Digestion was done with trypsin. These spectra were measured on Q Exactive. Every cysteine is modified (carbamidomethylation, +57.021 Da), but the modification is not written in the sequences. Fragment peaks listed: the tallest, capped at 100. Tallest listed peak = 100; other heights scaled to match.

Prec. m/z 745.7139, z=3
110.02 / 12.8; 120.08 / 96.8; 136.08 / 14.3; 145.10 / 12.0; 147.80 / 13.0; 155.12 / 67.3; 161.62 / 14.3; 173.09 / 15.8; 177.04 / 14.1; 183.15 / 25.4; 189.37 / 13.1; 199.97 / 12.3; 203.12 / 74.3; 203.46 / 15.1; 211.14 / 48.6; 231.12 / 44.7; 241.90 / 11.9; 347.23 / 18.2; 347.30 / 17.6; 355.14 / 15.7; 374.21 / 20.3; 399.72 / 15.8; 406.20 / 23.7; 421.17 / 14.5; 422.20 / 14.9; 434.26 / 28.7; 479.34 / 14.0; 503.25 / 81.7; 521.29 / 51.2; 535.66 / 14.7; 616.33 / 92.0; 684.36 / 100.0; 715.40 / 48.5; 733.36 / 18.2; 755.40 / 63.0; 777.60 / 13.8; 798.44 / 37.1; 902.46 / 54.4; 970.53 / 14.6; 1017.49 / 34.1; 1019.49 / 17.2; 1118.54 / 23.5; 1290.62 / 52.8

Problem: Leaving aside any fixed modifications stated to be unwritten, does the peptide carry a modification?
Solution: No reportable modification.

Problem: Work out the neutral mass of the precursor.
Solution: Take the m/z, subtract 1.00728, multiply what remains by 3, and you get 2234.120 Da.

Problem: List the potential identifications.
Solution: {"VMPLYELVTATDFAYSSTVK": "99%"}

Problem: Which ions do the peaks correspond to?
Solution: 347.23 is y3 | 434.26 is y4 | 521.29 is y5 | 684.36 is y6 | 755.40 is y7 | 902.46 is y8 | 1017.49 is y9 | 1118.54 is y10 | 1290.62 is y12 | 231.12 is b2 | 733.36 is b6 | 203.12 is a2 | 145.10 is int TA-CO | 173.09 is int TA | 183.15 is int PL-CO | 211.14 is int PL | 374.21 is int PLY | 406.20 is int LYE | 503.25 is int PLYE | 616.33 is int PLYEL | 715.40 is int PLYELV | 120.08 is imm F | 136.08 is imm Y

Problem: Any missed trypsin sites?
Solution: None.

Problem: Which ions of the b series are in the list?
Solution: b2 and b6.

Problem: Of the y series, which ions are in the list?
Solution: y3, y4, y5, y6, y7, y8, y9, y10 and y12.